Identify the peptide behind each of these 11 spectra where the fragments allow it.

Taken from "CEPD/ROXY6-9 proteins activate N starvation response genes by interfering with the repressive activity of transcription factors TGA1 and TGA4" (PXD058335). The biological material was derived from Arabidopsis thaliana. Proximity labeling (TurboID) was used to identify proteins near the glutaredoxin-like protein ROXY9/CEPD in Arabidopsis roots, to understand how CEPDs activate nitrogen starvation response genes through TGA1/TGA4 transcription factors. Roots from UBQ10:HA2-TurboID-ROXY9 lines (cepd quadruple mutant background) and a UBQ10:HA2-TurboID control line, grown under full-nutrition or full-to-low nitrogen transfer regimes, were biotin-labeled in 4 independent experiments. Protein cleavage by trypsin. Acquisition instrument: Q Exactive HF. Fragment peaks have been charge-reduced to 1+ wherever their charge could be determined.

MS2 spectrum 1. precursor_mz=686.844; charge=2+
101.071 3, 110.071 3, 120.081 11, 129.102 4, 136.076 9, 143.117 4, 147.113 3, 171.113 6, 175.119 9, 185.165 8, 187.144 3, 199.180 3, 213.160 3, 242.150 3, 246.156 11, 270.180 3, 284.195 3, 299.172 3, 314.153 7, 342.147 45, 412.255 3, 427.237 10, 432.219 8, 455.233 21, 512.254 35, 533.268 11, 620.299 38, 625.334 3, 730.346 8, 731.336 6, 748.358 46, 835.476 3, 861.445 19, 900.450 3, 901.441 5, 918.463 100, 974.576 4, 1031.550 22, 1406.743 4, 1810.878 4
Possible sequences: {"C(+39.99)VVIGLQSTGEAR": 0.40}
Marked peaks:
918.463  y9
748.358  y7
342.147  b3
620.299  y6
512.254  b5
1031.550  y10
455.233  b4
861.445  y8
246.156  y2
533.268  y5
427.237  a4
175.119  y1
432.219  y4
185.165  VI-CO internal
730.346  y7-H2O
314.153  a3
731.336  y7-NH3
171.113  IG internal
901.441  y9-NH3
143.117  IG-CO internal
270.180  VIG internal
625.334  b6
412.255  IGLQ internal
101.071  immonium Q
900.450  y9-H2O
242.150  LQ internal
213.160  VI internal
284.195  IGL internal
299.172  GLQ internal

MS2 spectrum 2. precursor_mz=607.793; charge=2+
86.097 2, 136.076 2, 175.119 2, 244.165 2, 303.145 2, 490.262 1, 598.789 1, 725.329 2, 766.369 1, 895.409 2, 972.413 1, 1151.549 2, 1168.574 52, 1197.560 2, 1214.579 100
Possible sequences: {"YREFESIS(+27.99)R": 0.20, "YREFES(+27.99)ISR": 0.20}
These differ only in where the modification sits.
Marked peaks for the first candidate:
1214.579  precursor
895.409  y7
86.097  immonium L/I
136.076  immonium Y
303.145  b2-NH3
175.119  y1
725.329  b5
490.262  y4
766.369  y6
598.789  precursor-H2O++

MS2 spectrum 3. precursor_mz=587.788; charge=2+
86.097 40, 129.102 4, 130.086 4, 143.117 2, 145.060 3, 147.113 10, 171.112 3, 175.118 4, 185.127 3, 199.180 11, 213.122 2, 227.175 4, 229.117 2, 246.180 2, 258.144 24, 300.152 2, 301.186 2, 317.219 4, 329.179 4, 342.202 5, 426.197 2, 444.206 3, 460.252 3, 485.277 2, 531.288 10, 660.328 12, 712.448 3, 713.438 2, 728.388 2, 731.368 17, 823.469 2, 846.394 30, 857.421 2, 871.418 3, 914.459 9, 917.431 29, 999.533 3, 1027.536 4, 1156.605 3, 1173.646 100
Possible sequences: {"SGLADAEAS(+27.99)VAR": 0.85}
Chemical formula: C47H79N15O20; Order not fixed by the main ion series: S1-G2, S9-A11
Marked peaks:
86.097  immonium L/I
846.394  y8
917.431  y9
258.144  b3
731.368  y7
660.328  y6
531.288  y5
175.118  y1
329.179  b4
460.252  y4
145.060  b2
185.127  LA internal
171.112  GL internal
444.206  b5
143.117  GL-CO internal
426.197  b5-H2O
300.152  LAD internal
301.186  a4

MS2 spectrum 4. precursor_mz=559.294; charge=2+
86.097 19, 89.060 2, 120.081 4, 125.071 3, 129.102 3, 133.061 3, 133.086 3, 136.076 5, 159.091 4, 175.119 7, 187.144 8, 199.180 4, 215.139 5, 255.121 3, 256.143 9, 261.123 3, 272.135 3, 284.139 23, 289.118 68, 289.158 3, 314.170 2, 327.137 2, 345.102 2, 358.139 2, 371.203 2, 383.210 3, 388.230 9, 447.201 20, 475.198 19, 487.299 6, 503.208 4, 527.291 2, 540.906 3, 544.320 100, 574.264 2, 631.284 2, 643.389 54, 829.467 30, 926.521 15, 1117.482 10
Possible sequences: {"(+27.99)-YPWVGVVNR": 0.90}
Chemical formula: C53H76N14O13; Order not fixed by the main ion series: none
Marked peaks:
544.320  y5
289.118  b2
643.389  y6
829.467  y7
284.139  PW internal
447.201  a3
475.198  b3
926.521  y8
256.143  PW-CO internal
388.230  y3
175.119  y1
487.299  y4
136.076  immonium Y
159.091  immonium W
272.135  y2-NH3
289.158  y2
383.210  PWV internal
261.123  a2
527.291  y5-NH3
574.264  b4
631.284  b5
371.203  y3-NH3

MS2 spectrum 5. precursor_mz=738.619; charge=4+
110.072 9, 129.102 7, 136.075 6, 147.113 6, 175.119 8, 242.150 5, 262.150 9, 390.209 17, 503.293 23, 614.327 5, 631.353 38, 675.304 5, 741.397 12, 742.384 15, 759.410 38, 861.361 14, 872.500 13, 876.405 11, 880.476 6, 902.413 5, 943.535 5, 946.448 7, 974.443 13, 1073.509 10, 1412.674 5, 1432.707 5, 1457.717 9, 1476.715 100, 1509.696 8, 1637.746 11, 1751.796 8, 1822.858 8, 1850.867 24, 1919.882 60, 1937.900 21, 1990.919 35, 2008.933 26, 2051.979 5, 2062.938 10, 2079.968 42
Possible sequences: {"(+27.99)-SATNHHGQIVQGNHQGGVSAALQQIQSR": 0.85}
Chemical formula: C121H195N45O42; Order not fixed by the main ion series: S1-Q8, Q11-H14
Marked peaks:
1919.882  b19-H2O
2079.968  b21
631.353  y5
759.410  y6
1990.919  b20-H2O
2008.933  b20
1850.867  b18
503.293  y4
1937.900  b19
390.209  y3
742.384  y6-NH3
861.361  b8
974.443  b9
872.500  y7
741.397  y6-H2O
1637.746  b15
876.405  b17++
1073.509  b10
2062.938  b21-NH3
262.150  y2
110.072  immonium H
1751.796  b17
1822.858  a18
175.119  y1
1509.696  b14
946.448  a9
242.150  QI internal
943.535  y8
2051.979  a21
614.327  y5-NH3

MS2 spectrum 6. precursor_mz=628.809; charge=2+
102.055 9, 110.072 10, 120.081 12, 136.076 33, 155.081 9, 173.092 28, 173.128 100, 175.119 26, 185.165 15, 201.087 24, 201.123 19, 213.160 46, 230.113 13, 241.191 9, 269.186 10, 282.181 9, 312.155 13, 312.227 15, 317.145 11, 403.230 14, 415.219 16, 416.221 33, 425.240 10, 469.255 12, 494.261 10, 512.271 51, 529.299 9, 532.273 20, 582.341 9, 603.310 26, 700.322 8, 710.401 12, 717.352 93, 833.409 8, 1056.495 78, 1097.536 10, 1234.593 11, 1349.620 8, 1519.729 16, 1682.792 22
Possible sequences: {"SID(-18.01)EINAELDR": 0.80, "SIDE(-18.01)INAELDR": 0.05}
These differ only in where the modification sits.
Marked peaks for the first candidate:
173.128  a2
717.352  y6
1056.495  y9
173.092  AE-CO internal
175.119  y1
603.310  y5
201.087  AE internal
532.273  y4
201.123  b2
403.230  y3
102.055  immonium E
700.322  y6-NH3

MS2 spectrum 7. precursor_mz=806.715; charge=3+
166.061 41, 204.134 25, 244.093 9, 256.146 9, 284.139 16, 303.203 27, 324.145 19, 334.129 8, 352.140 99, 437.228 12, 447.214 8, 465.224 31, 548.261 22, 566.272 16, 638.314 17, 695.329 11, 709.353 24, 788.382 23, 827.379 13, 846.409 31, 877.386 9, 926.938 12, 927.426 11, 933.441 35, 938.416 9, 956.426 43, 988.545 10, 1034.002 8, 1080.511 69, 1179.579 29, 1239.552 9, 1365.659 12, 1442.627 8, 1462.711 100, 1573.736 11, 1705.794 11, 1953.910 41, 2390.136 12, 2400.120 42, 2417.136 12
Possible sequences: {"(+27.99)-HWITFNEPWVFSHAGYDVGK": 0.90}
Chemical formula: C116H152N28O30; Order not fixed by the main ion series: G15-D17, G19-K20
Marked peaks:
1462.711  y13
352.140  b2
1080.511  y10
956.426  b7
166.061  b1
1953.910  y17
933.441  y9
465.224  b3
846.409  y8
1179.579  y11
303.203  y3
204.134  y2
709.353  y7
548.261  b4-H2O
324.145  a2
638.314  y6
566.272  b4
284.139  PW internal
827.379  b6
1365.659  y12
437.228  a3
926.938  y16++
695.329  b5-H2O
1573.736  y14-H2O
1705.794  y15
244.093  NE internal
938.416  b7-H2O
256.146  PW-CO internal
1239.552  b9
334.129  b2-H2O
447.214  b3-H2O
1034.002  y18++

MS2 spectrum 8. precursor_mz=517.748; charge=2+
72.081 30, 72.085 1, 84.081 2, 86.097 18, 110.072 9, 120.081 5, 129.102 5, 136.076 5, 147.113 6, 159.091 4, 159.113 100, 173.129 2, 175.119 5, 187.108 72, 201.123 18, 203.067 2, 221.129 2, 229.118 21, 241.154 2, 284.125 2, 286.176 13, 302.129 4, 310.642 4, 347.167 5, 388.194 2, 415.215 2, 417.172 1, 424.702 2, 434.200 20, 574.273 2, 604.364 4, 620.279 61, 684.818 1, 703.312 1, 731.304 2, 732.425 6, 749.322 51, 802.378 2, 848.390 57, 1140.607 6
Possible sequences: {"SVVEWSGS(+27.99)R": 0.85}
Chemical formula: C44H67N13O16; Order not fixed by the main ion series: S1-V2, G7-S8
Marked peaks:
159.113  a2
187.108  b2
620.279  y5
848.390  y7
749.322  y6
72.081  immonium V
229.118  VE internal
434.200  y4
201.123  VE-CO internal
286.176  b3
347.167  y3
175.119  y1
159.091  immonium W
310.642  y5++
302.129  y5-NH3++
415.215  b4
731.304  y6-H2O
424.702  y7++
417.172  y4-NH3

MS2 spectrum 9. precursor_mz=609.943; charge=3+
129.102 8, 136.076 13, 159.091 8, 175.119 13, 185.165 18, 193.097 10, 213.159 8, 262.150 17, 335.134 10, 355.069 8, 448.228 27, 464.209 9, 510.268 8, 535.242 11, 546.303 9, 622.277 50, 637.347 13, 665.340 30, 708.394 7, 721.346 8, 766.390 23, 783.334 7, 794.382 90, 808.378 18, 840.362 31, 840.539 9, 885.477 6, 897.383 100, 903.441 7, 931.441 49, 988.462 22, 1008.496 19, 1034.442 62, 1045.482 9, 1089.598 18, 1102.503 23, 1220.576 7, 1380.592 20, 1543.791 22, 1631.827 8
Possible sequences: {"(+27.99)-RFYGIEHGGGYDSWR": 0.85}
Chemical formula: C83H110N24O24; Order not fixed by the main ion series: R1-I5, Y11-D12, S13-W14
Marked peaks:
897.383  y8
794.382  b6
1034.442  y9
931.441  b7
840.362  y7
665.340  b5
448.228  y3
1102.503  b10
766.390  a6
988.462  b8
1380.592  b12
637.347  a5
175.119  y1
136.076  immonium Y
335.134  GGGY internal
1045.482  b9
159.091  immonium W
903.441  a7
783.334  y6

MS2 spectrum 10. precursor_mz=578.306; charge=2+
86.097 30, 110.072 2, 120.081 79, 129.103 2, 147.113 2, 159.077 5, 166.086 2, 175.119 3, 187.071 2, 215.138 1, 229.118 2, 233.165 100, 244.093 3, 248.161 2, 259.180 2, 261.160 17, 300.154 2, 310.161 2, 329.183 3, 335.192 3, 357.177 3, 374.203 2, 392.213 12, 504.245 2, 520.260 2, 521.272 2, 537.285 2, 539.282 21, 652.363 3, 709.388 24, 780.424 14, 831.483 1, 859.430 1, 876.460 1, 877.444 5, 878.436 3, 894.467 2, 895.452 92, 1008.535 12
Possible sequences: {"FLN(+0.98)AGIFGSTK": 0.99}
Chemical formula: C54H82N12O16; Order not fixed by the main ion series: none
Marked peaks:
233.165  a2
895.452  y9
120.081  immonium F
86.097  immonium L/I
709.388  y7
539.282  y5
261.160  b2
780.424  y8
392.213  y4
1008.535  y10
877.444  y9-H2O
159.077  N(+0.98)A-CO internal
335.192  y3
244.093  N(+0.98)AG internal
357.177  LN(+0.98)AG internal
652.363  y6
129.103  y1-H2O
187.071  N(+0.98)A internal
300.154  LN(+0.98)A internal
504.245  b5
229.118  LN(+0.98) internal
248.161  y2
521.272  y5-H2O
147.113  y1
374.203  y4-H2O

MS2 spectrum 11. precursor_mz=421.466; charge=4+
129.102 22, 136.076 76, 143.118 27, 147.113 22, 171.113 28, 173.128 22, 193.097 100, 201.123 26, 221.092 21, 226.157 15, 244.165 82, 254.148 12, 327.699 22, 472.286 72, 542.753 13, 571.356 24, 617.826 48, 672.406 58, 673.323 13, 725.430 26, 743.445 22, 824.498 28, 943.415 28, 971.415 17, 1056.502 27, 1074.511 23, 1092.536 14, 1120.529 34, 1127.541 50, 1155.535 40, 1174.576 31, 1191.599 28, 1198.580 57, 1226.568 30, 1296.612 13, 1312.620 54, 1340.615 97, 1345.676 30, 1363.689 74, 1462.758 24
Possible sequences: {"GYVEAVLNSLAANVPK with a calcium ion in place of two protons (+37.947 Da) (unlocalised)": 0.90}
Marked peaks:
193.097  a2
1340.615  b13
244.165  y2
136.076  immonium Y
1363.689  y13
1198.580  a12
1312.620  a13
1127.541  a11
1155.535  b11
1226.568  b12
1345.676  y13-H2O
943.415  a9
171.113  AV internal
143.118  AV-CO internal
201.123  SL internal
1462.758  y14
129.102  y1-H2O
147.113  y1
173.128  SL-CO internal
221.092  b2
971.415  b9
226.157  y2-H2O